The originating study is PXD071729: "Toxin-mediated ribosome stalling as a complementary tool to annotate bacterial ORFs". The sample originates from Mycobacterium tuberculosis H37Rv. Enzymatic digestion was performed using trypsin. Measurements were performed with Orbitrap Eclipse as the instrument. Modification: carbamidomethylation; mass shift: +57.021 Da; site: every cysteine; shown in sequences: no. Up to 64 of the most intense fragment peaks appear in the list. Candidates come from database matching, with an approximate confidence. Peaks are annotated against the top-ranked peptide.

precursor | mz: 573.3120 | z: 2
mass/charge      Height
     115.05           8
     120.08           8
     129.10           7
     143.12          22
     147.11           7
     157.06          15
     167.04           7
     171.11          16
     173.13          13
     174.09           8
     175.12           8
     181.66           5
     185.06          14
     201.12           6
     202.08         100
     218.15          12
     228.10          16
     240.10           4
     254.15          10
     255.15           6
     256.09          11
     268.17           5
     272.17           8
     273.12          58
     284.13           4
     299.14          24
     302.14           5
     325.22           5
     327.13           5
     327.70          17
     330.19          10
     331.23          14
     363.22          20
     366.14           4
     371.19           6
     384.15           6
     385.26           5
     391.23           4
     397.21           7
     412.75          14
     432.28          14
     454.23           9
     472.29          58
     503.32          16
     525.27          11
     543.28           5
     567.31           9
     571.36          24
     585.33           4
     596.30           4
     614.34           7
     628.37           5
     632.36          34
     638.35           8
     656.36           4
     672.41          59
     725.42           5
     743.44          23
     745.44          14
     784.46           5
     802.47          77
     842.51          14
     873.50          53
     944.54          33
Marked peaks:
147.11,y1 +K
218.15,y2 +A
331.23,y3 +L
432.28,y4 +T
503.32,y5 +A
632.36,y6 +E
745.44,y7 +I
802.47,y8 +G
873.50,y9 +A
944.54,y10 +A
202.08,b2 +SN
273.12,b3 +A
129.10,y1-H2O
201.12,y2-NH3
784.46,y8-H2O
185.06,b2-NH3
256.09,b3-NH3
327.13,b4-NH3
384.15,b5-NH3
174.09,a2
143.12,int. GI-CO
171.11,int. GI
284.13,int. EAT-H2O
302.14,int. EAT
371.19,int. AGIE
Best match: SNAAGIEATLAK
Estimated confidence: very strong
Modified residues: none
Formula: C48H84N14O18
Mass error: +0.6 ppm
Bonds covered: 10 of 11
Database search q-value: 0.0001
From protein: Uncharacterized protein Rv0088 (Rv0088, P9WM73)
Position in protein: 203-214
Neutral mass: 1144.609 Da